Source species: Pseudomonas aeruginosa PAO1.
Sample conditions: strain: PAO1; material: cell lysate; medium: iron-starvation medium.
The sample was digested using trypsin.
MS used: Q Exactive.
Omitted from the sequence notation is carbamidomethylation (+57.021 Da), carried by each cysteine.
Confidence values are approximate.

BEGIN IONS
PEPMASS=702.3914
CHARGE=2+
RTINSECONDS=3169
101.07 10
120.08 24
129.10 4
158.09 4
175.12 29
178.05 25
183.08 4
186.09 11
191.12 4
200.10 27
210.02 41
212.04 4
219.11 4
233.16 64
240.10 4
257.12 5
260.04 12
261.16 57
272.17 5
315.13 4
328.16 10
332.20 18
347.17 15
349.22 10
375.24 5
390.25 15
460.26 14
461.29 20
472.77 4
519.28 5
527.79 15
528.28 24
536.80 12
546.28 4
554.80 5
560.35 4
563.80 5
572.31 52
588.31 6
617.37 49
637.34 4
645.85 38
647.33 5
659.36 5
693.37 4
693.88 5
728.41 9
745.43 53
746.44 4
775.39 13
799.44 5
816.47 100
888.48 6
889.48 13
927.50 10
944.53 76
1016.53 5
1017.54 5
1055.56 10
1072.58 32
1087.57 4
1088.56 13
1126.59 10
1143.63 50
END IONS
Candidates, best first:
#1 IFAQQAQGVASKR (99%)
Elemental formula: C61H102N20O18 | Monoisotopic mass: 1402.7681 Da | Precursor error: +0.1 ppm | Matched intensity: 80% | Taxon: Pseudomonas aeruginosa | Order taken from the database: V9-A10, S11-K12
Peak labels: 816.47 -> y8, 944.53 -> y9, 233.16 -> a2, 261.16 -> b2, 745.43 -> y7, 572.31 -> y11^2, 1143.63 -> y11, 617.37 -> y6, 645.85 -> y12^2, 1072.58 -> y10, 175.12 -> y1, 200.10 -> internal AQ, 528.28 -> y10-NH3^2, 120.08 -> imm F, 332.20 -> b3, 390.25 -> y3, 527.79 -> y10-H2O^2, 347.17 -> internal FAQ, 460.26 -> b4, 536.80 -> y10^2, 186.09 -> internal QG, 328.16 -> internal AQQ, 1126.59 -> y11-NH3, 1055.56 -> y10-NH3, 101.07 -> imm Q, 927.50 -> y9-NH3, 728.41 -> y7-NH3, 588.31 -> b5, 659.36 -> b6, 257.12 -> internal QQ, 693.88 -> p-NH3^2, 799.44 -> y8-NH3, 563.80 -> y11-NH3^2, 472.77 -> y9^2, 219.11 -> internal FA, 158.09 -> y1-NH3, 560.35 -> y5, 191.12 -> internal FA-CO, 637.34 -> y12-NH3^2